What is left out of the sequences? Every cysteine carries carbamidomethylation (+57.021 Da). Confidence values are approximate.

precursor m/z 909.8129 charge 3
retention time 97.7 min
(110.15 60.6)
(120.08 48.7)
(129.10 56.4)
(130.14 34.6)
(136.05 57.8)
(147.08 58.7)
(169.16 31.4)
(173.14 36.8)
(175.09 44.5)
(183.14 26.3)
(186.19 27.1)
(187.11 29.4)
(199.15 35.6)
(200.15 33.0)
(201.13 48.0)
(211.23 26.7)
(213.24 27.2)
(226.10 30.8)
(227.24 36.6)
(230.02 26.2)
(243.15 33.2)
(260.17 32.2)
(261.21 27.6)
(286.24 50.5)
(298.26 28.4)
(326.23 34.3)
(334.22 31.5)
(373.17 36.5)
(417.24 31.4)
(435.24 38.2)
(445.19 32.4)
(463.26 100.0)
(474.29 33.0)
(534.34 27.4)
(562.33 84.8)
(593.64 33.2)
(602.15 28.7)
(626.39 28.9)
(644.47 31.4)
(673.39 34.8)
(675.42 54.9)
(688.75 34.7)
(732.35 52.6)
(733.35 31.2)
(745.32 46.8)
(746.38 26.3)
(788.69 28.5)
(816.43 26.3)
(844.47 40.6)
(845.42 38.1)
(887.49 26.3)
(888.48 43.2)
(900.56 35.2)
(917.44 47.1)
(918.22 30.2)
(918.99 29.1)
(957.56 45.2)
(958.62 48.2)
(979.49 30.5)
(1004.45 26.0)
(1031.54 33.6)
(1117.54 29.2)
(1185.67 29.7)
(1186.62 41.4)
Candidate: (+26.02)-LDAHVLITDLSM(+15.99)PGDKYGDGITLIK
Certainty: fairly confident
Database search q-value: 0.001
Measured neutral mass: 2726.417 Da
Residues the ladder does not order: L1-A3, I7-D9, S11-M12, P13-K16, G18-D19, G20-I21
Matched peaks: 110.15 immonium H; 129.10 y1-H2O; 136.05 immonium Y; 147.08 y1; 187.11 y3++; 227.24 a2; 260.17 y2; 298.26 a3; 326.23 b3; 373.17 y3; 463.26 b4; 474.29 y4; 534.34 a5; 562.33 b5; 626.39 y6-H2O; 644.47 y6; 675.42 b6; 688.75 y13++; 816.43 y8; 979.49 y9; 1004.45 b9; 1117.54 b10; 1186.62 b11-H2O

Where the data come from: The biological material was derived from Salmonella phage SPN3US. Conditions of this sample: material: cells; medium: M9CA medium with glucose. For digestion, trypsin was used. Data were collected on Orbitrap Fusion Lumos. MS2 resolution: low (0.5 m/z tolerance).